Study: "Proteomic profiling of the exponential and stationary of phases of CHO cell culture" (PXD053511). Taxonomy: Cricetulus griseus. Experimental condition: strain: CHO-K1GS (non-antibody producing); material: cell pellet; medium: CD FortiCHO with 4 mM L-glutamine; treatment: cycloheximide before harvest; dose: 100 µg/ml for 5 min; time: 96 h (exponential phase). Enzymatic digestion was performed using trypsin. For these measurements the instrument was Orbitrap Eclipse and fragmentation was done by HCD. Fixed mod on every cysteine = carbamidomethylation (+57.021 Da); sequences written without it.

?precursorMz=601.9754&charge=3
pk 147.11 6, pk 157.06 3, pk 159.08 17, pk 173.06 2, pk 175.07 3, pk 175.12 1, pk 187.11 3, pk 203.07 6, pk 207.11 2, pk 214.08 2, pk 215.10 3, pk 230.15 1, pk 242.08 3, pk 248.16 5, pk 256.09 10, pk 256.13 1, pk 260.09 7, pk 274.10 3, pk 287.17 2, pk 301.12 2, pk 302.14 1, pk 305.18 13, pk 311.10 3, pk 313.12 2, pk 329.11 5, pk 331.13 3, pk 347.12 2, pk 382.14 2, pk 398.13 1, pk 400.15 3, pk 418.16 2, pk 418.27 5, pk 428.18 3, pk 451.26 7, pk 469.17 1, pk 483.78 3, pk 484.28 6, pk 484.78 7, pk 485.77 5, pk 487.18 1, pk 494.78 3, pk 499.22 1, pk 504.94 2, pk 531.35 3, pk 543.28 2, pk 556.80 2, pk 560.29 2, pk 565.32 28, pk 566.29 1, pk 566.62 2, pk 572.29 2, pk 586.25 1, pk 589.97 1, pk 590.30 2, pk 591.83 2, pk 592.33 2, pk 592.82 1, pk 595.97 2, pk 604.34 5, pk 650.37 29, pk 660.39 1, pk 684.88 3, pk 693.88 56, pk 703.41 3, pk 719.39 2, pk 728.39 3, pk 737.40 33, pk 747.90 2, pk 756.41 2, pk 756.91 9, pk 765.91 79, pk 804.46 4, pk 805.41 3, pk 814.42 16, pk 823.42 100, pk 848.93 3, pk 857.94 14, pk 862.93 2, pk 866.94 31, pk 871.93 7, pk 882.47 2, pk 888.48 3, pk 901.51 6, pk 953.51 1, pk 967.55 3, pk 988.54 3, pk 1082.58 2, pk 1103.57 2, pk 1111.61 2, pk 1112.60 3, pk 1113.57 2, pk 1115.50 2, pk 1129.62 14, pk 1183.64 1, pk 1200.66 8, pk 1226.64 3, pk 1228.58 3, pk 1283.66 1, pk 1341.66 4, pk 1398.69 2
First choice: ASDGSSVAPSREELLGTK
Reliability: very high, 99%
Other possibilities: none in contention
Modifications: none
Chemical formula: C74H126N22O30
Monoisotopic mass: 1802.9010 Da
Mass error: +1.9 ppm
Matched intensity: 79%
Cleavages seen: 14 of 17
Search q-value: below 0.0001
Stretches of unproven order: P9-E12
Fragment matches: 147.11 y1, 157.06 internal SS-H2O, 159.08 b2, 173.06 internal DG, 175.07 internal SS, 187.11 internal SV, 203.07 internal SD, 230.15 y2-H2O, 242.08 internal SDG-H2O, 248.16 y2, 256.09 b3-H2O, 256.13 internal APS, 260.09 internal SDG, 274.10 b3, 287.17 y3-H2O, 305.18 y3, 313.12 b4-H2O, 331.13 b4, 347.12 internal SDGS, 400.15 b5-H2O, 418.16 b5, 418.27 y4, 487.18 b6-H2O, 531.35 y5, 556.80 y10-NH3 2+, 565.32 y10 2+, 586.25 b7-H2O, 591.83 y11-H2O 2+, 592.33 y11-NH3 2+, 595.97 parent-H2O 3+, 650.37 y12 2+, 660.39 y6, 684.88 y13-H2O 2+, 693.88 y13 2+, 728.39 y14-H2O 2+, 737.40 y14 2+, 756.91 y15-H2O 2+, 765.91 y15 2+, 814.42 y16-H2O 2+, 823.42 y16 2+, 857.94 y17-H2O 2+, 866.94 y17 2+, 1111.61 y10-H2O, 1112.60 y10-NH3, 1129.62 y10, 1183.64 y11-NH3, 1200.66 y11